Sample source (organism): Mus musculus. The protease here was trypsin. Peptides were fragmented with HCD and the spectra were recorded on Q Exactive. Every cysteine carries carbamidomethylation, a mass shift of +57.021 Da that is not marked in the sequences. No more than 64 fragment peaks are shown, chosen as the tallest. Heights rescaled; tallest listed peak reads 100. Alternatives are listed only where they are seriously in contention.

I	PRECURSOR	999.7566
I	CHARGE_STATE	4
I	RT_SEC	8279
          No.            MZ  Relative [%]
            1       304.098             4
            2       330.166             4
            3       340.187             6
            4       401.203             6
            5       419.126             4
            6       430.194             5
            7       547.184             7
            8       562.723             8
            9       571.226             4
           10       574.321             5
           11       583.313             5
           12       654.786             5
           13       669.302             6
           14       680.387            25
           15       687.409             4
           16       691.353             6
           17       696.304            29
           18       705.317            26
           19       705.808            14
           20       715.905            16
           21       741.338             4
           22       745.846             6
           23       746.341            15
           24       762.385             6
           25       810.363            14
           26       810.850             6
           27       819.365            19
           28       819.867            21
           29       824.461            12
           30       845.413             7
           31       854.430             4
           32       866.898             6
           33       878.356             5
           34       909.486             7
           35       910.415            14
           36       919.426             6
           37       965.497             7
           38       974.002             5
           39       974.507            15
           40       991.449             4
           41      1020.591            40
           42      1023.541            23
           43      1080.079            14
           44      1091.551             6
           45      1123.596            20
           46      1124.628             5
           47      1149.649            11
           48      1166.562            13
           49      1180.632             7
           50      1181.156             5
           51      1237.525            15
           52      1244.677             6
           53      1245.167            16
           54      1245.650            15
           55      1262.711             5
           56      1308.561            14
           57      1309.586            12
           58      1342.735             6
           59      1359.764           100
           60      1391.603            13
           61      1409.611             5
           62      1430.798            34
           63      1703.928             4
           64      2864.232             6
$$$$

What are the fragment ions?
1359.764 is y12, 1020.591 is y9, 1430.798 is y13, 696.304 is b14-H2O²⁺, 705.317 is b14²⁺, 680.387 is y12²⁺, 1023.541 is y18²⁺, 819.867 is b16²⁺ 13C, 1123.596 is y20²⁺, 819.365 is b16²⁺, 715.905 is y13²⁺, 746.341 is b15-NH3²⁺, 1237.525 is b12, 1080.079 is y19²⁺, 910.415 is b18-H2O²⁺, 810.363 is b16-H2O²⁺, 1308.561 is b13, 1391.603 is b14-H2O, 824.461 is y7, 562.723 is b11²⁺, 547.184 is b5, 965.497 is y17-NH3²⁺, 909.486 is y16²⁺, 919.426 is b18²⁺, 1244.677 is y22²⁺, 810.850 is b16-NH3²⁺, 745.846 is b15-H2O²⁺, 401.203 is int ATVE, 340.187 is int PLE, 866.898 is b17-H2O²⁺, 1342.735 is y12-NH3, 1262.711 is y11, 1409.611 is b14, 654.786 is b13²⁺, 574.321 is y5, 430.194 is int VENS, 974.002 is y17²⁺, 1703.928 is y15, 687.409 is y6, 304.098 is b3, 330.166 is int TVE, 419.126 is b4

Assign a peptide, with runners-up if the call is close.
DMGDQPSGHQAIATVEISIVENSWAPLEPVHLAENLK
Probability correct: 99%
Other possibilities: nothing close

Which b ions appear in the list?
b3, b4, b5, b11, b12, b13, b14, b16 and b18.

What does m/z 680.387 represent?
That peak, m/z 680.387, is y12²⁺: the last 12 residues (PLEPVHLAENLK), charge 2+.